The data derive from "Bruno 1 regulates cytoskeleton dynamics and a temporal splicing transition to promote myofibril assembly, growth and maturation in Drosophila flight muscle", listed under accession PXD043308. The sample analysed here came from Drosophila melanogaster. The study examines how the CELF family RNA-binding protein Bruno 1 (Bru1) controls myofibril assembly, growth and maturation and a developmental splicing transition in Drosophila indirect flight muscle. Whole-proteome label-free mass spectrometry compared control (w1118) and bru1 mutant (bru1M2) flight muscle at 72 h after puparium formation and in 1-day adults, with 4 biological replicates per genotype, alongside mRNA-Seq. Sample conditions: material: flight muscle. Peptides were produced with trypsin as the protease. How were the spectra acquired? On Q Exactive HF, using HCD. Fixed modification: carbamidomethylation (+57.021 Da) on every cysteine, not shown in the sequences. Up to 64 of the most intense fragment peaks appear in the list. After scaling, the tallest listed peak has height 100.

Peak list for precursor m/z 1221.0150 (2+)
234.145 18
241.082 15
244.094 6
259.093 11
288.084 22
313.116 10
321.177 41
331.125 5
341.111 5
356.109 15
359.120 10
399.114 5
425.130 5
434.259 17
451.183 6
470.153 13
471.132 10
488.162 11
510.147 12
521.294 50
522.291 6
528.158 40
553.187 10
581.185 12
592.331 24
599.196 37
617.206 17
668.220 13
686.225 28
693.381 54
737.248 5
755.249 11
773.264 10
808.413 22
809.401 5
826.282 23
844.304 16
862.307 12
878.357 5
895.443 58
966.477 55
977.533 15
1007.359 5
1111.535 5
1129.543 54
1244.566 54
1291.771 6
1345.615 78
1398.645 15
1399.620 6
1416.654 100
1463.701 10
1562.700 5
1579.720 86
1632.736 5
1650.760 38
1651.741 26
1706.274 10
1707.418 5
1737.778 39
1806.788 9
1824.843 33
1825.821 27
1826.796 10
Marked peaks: 234.15 = y2 +SK | 321.18 = y3 +S | 434.26 = y4 +L | 521.29 = y5 +S | 592.33 = y6 +A | 693.38 = y7 +T | 808.41 = y8 +D | 895.44 = y9 +S | 966.48 = y10 +A | 1129.54 = y11 +Y | 1244.57 = y12 +D | 1345.62 = y13 +T | 1416.65 = y14 +A | 1579.72 = y15 +Y | 1650.76 = y16 +A | 1737.78 = y17 +S | 259.09 = b2 +EE | 617.21 = b6 | 862.31 = b9 +SSA | 1111.54 = y11-H2O | 1398.65 = y14-H2O | 1399.62 = y14-NH3 | 1562.70 = y15-NH3 | 1632.74 = y16-H2O | 1806.79 = y18-H2O | 241.08 = b2-H2O | 356.11 = b3-H2O | 471.13 = b4-H2O | 528.16 = b5-H2O | 599.20 = b6-H2O | 686.23 = b7-H2O | 773.26 = b8-H2O | 844.30 = b9-H2O | 1007.36 = b10-H2O | 244.09 = int(DGA) | 288.08 = int(DDG) | 331.13 = int(DGAS) | 359.12 = int(DDGA) | 451.18 = int(YATD)
Best candidate: EEDDGASSAYATDYASDTASLSSK, probability 0.99
Molecular formula: C99H149N25O47 | Precursor error: +4.8 ppm | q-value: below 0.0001 | Protein's organism: Drosophila melanogaster | Observed mass: 2440.015 Da | Order not shown by the fragments: D3-A6, S23-K24